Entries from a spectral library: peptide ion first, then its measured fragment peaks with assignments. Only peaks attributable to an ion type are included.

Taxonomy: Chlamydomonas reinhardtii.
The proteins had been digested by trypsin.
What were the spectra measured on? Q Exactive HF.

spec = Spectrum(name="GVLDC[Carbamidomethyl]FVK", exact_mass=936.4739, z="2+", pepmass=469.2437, MZ=[781.391,668.305,553.280,536.216,423.133,393.249,389.148,308.106,276.064,246.181,229.119,201.123,157.097,147.112,130.086,129.102,120.081], I=[100,47,13,6,8,3,9,4,2,3,2,1,3,4,2,17,7], label=["y(6)","y(5)","y(4)","int. LDC[Carbamidomethyl]F","int. DC[Carbamidomethyl]F","y(3)","int. LDC[Carbamidomethyl]","int. C[Carbamidomethyl]F","int. DC[Carbamidomethyl]","y(2)","int. LD","int. LD-CO","b(2)","y(1)","y(1)-NH3","a(2)","imm. F"])
ID confidence: 99%

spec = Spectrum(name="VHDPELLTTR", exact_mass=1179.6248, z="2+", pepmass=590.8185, MZ=[1081.555,944.503,829.476,691.341,603.381,455.216,352.161,253.093,237.134,175.119,110.072], I=[5,31,100,2,4,1,6,5,6,3,1], label=["y(9)","y(8)","y(7)","b(6)","y(5)","int. DPEL","b(3)","int. HD","b(2)","y(1)","imm. H"])
ID confidence: 99%

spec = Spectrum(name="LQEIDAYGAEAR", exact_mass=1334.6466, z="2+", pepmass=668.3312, MZ=[1094.511,1076.507,965.469,852.382,737.360,666.316,503.255,371.191,354.164,343.197,246.155,242.150,225.123,175.119,136.075], I=[100,11,60,48,39,15,10,5,2,1,3,7,3,5,2], label=["y(10)","y(10)-H2O","y(9)","y(8)","y(7)","y(6)","y(5)","b(3)","b(3)-NH3","a(3)","y(2)","b(2)","b(2)-NH3","y(1)","imm. Y"])
ID confidence: 99%

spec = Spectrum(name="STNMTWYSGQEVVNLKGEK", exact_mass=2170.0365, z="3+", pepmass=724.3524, MZ=[1450.738,1287.688,1200.650,1143.639,1015.577,886.538,787.466,688.405,574.355,461.273,333.176,315.128,303.130,288.136,285.120,260.140,251.102,246.091,189.087,171.077,161.092,147.113,136.076,129.102], I=[41,100,28,12,41,34,36,25,5,9,6,1,7,5,4,4,2,2,2,1,2,2,2,4], label=["y(13)","y(12)","y(11)","y(10)","y(9)","y(8)","y(7)","y(6)","y(5)","y(4)","y(3)","int. GQE","b(3)","int. TW","b(3)-H2O","int. TW-CO","int. YS","int. NM","b(2)","b(2)-H2O","a(2)","y(1)","imm. Y","y(1)-H2O"])
ID confidence: 99%

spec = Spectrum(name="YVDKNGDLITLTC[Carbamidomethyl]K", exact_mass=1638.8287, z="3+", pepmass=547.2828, MZ=[820.421,792.351,735.400,622.324,521.278,408.190,307.143,235.144,147.113,136.076,130.086,129.102], I=[46,74,21,100,15,41,17,15,11,21,7,23], label=["precursor^2","b(7)","y(6)","y(5)","y(4)","y(3)","y(2)","a(2)","y(1)","imm. Y","y(1)-NH3","y(1)-H2O"])
ID confidence: 99%